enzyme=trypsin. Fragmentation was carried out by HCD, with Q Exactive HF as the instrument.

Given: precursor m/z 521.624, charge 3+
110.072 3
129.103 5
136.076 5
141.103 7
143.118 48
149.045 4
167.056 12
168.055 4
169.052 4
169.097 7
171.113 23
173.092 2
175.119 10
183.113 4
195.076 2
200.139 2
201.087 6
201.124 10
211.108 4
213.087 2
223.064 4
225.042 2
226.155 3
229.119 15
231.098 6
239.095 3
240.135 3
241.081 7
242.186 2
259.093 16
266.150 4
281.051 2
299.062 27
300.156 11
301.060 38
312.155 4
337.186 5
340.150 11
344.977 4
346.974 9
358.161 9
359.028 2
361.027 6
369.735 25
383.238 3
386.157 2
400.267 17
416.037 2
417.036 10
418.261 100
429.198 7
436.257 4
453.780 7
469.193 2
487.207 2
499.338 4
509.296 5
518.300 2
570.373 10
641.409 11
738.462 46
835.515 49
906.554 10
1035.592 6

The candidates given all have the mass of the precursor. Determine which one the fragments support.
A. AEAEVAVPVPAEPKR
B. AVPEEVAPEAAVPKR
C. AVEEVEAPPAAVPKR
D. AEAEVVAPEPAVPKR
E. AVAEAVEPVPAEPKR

C.

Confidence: secure
Explained peaks: 175.119: y1, 400.267: y3, 499.338: y4, 570.373: y5, 641.409: y6, 738.462: y7, 369.735: y7^2, 835.515: y8, 418.261: y8^2, 906.554: y9, 453.780: y9^2, 1035.592: y10, 518.300: y10^2, 171.113: b2, 300.156: b3, 429.198: b4, 383.238: y3-17, 509.296: y10-18^2, 143.118: a2, 141.103: internal-AP-28, 169.097: internal-AP, 173.092: internal-EA-28, 201.087: internal-EA, 201.124: internal-VE-28, 211.108: internal-VE-18, 226.155: internal-PK, 229.119: internal-VE, 231.098: internal-EE-28, 240.135: internal-PAA, 241.081: internal-EE-18, 259.093: internal-EE, 266.150: internal-APP, 337.186: internal-APPA, 340.150: internal-VEE-18, 358.161: internal-VEE, 436.257: internal-PPAAV, 487.207: internal-EEVE